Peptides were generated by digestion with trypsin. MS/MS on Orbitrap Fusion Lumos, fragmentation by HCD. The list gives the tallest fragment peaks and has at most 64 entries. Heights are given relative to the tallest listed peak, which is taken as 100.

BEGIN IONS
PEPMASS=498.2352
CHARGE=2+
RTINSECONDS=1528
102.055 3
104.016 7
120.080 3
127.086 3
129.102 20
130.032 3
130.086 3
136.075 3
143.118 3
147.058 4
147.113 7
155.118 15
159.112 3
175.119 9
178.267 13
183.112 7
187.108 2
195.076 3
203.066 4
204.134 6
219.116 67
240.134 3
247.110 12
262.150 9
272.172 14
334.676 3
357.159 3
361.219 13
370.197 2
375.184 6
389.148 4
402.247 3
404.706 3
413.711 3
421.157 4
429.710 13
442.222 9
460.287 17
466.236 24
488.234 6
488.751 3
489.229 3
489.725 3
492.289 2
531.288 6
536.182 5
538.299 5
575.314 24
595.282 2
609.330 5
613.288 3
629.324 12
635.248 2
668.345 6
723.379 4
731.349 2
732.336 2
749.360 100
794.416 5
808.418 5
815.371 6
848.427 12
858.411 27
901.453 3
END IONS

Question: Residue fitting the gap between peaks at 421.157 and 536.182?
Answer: Measured gap 115.025 versus residue mass 115.027: a match to aspartate (D).

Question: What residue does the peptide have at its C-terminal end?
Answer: Arginine, symbol R.

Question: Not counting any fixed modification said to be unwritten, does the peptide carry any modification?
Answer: Reportable modification: yes; oxidation on M1 and propionamide on C3.

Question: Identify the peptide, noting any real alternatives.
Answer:
1. M(+15.99)VC(+71.04)DVVSR 0.90

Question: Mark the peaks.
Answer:
175.119	y1
262.150	y2
361.219	y3
460.287	y4
575.314	y5
749.360	y6
375.184	y6(2+)
848.427	y7
247.110	b2
421.157	b3
536.182	b4
635.248	b5
731.349	y6-H2O
732.336	y6-NH3
183.112	b2-CH4SO
357.159	b3-CH4SO
219.116	a2
466.236	p-CH4SO(2+)
489.229	p-H2O(2+)
489.725	p-NH3(2+)
159.112	internal VS-CO
187.108	internal VS
389.148	internal VC(+71.04)D

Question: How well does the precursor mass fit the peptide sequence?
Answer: Error -1.7 ppm vs. calculated m/z 498.2361.

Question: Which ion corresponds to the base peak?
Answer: At m/z 749.360 the ion is y6, which denotes the last 6 residues (CDVVSR), charge 1+.